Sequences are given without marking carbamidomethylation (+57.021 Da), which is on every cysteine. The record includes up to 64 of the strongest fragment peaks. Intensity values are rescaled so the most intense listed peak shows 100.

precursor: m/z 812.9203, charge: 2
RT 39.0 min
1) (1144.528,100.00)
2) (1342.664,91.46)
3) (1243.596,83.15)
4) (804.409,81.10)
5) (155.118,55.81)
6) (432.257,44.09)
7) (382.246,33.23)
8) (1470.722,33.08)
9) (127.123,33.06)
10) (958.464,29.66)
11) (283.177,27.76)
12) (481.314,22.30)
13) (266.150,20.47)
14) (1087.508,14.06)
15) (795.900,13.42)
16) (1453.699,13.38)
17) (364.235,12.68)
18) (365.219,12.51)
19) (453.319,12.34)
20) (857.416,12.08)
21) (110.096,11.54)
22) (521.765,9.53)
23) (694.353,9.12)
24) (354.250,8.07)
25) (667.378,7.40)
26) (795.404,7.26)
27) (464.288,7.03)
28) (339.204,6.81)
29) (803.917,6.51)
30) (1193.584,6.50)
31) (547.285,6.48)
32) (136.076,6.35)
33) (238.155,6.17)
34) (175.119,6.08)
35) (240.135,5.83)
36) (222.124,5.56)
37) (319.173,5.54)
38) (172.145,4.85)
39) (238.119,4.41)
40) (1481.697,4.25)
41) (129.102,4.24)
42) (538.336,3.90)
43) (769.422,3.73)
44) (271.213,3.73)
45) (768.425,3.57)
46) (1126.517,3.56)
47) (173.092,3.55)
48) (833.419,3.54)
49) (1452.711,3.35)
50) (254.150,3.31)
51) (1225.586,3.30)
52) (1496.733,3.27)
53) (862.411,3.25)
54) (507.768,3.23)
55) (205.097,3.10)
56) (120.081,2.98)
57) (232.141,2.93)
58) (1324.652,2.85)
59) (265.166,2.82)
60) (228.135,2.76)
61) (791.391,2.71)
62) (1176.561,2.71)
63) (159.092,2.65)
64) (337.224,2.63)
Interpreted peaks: 175.119 = y1, 232.141 = y2, 319.173 = y3, 432.257 = y4, 547.285 = y5, 694.353 = y6, 857.416 = y7, 958.464 = y8, 1087.508 = y9, 1144.528 = y10, 1243.596 = y11, 1342.664 = y12, 1470.722 = y13, 155.118 = b1, 283.177 = b2, 382.246 = b3, 481.314 = b4, 538.336 = b5, 667.378 = b6, 768.425 = b7, 1193.584 = b10, 1126.517 = y10-H2O, 1225.586 = y11-H2O, 1324.652 = y12-H2O, 1452.711 = y13-H2O, 1453.699 = y13-NH3, 265.166 = b2-H2O, 266.150 = b2-NH3, 364.235 = b3-H2O, 365.219 = b3-NH3, 464.288 = b4-NH3, 1176.561 = b10-NH3, 127.123 = a1, 354.250 = a3, 453.319 = a4, 803.917 = precursor-H2O^2+, 804.409 = precursor-NH3^2+, 228.135 = int. QV, 120.081 = immonium F, 136.076 = immonium Y
Peptide: [Delta:H(2)C(2)]-KQVVGETYFDLSGR, probability 90%
Modifications: an acetaldehyde adduct on the N-terminus; Precursor mass error: +0.2 ppm; Intensity explained: 87%; Cleavages seen: 13 of 13; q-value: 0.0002; Measured neutral mass: 1623.826 Da; Order not fixed by the main ion series: none

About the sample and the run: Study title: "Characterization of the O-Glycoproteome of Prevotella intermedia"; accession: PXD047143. Sample source (organism): Prevotella intermedia ATCC 25611 = DSM 20706. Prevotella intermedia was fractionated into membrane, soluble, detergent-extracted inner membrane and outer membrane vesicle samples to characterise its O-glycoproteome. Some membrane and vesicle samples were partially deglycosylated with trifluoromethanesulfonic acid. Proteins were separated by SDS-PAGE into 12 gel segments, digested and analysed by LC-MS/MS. Experimental condition: strain: ATCC 25611. For digestion, trypsin was used. Measurements were performed with Orbitrap Fusion Lumos as the instrument.